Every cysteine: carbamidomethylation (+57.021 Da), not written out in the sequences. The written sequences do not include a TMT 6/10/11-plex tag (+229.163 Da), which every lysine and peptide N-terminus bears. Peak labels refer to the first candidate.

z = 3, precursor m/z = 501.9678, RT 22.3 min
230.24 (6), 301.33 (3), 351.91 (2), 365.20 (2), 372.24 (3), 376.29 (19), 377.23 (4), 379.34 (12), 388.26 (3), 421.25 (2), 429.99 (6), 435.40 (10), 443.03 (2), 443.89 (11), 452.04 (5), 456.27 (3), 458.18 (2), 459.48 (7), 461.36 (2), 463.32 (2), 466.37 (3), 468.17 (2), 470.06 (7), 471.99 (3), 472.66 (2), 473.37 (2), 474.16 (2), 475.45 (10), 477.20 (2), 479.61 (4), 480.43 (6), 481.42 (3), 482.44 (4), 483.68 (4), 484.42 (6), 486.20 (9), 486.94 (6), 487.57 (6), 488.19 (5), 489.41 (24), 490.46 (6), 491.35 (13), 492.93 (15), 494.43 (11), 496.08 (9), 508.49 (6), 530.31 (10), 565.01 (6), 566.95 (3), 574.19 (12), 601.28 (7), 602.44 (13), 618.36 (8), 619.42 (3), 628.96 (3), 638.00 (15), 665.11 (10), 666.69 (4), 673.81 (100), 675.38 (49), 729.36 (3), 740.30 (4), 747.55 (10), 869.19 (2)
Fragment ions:
489.41	y2
376.29	y1
602.44	y9^2
379.34	b6^2
443.89	b7^2
747.55	y4
530.31	b4
496.08	parent-H2O^3
618.36	y3
601.28	b5
490.46	y2 isotope
565.01	b9^2
377.23	y1 isotope
619.42	y3 isotope
566.95	y8^2
372.24	b2
Hits:
1. AASAAREELK, probability 99%
Formula: C59[13C]8H116N16[15N]2O20 | Calculated mass: 1502.8822 Da | Error: -0.4 ppm | Bonds covered: 8 of 9 | Protein match: Lamin-B2 (LMNB2, Q03252) | Protein positions: 299-308 | Taxon: Homo sapiens | Measured neutral mass: 1502.882 Da

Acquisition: The analysed material came from Homo sapiens. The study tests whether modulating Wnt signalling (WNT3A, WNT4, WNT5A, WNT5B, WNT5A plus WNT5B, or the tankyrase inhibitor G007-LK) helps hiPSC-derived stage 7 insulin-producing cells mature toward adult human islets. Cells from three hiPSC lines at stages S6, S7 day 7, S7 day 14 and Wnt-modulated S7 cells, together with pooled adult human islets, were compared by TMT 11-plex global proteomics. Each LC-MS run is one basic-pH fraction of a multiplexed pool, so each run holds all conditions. Protein digestion was performed with trypsin. Precursors were fragmented using CID; instrument: Orbitrap Fusion. Low-resolution MS/MS; allow 0.5 m/z on fragment masses.